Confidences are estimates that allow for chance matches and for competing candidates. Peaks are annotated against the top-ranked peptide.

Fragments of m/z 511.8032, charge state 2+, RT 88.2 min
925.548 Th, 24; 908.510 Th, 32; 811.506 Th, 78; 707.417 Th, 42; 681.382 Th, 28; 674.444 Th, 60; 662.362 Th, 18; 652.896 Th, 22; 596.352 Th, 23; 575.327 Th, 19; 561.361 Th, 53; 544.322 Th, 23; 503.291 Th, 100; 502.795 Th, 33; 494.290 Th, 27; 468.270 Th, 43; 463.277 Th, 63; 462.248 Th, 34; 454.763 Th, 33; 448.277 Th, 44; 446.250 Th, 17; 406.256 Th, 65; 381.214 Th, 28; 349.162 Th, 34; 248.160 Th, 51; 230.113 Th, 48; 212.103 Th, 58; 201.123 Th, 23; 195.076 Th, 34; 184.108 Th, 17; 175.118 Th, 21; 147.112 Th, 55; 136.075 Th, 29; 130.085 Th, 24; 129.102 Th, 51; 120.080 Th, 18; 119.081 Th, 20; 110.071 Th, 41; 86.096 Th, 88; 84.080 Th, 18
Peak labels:
147.112,y1 +K
248.160,y2 +T
448.277,y4 +SL
575.327,b5
662.362,b6 +S
129.102,y1-H2O
130.085,y1-NH3
502.795,precursor-H2O++
503.291,precursor-NH3++
84.080,immonium K-NH3
86.096,immonium L/I
120.080,immonium F
Assignment: TAFRVSLTK
Certainty: 0.95
PTMs: none
Theoretical neutral mass: 1021.5920 Da
Intensity explained: 34%
Backbone bonds with an ion: 4 of 8
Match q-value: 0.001
Order not fixed by the main ion series: T1-V5

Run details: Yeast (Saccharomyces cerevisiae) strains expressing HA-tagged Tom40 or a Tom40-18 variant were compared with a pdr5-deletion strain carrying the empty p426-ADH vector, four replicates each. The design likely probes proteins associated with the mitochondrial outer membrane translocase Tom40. Conditions of this sample: organism: Saccharomyces cerevisiae. Protease for the digest: trypsin. Frag. method: HCD.